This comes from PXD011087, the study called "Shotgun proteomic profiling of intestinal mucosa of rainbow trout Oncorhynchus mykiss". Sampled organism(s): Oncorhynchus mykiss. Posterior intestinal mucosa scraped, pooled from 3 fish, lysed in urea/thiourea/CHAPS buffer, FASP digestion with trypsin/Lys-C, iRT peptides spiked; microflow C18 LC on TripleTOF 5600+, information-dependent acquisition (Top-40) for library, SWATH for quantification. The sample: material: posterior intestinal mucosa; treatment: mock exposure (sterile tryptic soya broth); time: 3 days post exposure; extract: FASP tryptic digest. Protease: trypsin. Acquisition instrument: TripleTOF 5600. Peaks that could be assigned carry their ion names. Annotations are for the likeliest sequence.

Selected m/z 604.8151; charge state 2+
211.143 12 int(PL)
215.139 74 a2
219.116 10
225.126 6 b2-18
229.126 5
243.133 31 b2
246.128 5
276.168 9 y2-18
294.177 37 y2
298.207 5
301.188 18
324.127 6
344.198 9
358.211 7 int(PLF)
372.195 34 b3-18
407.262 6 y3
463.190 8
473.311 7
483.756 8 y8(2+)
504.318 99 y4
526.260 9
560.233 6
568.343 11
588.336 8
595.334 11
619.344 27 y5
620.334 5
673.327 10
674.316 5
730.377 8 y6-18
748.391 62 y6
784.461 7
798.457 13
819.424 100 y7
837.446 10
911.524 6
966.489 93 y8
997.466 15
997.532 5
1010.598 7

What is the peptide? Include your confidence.
ELFAEDPLFK
Reliability: 0.99
Other possibilities: n/a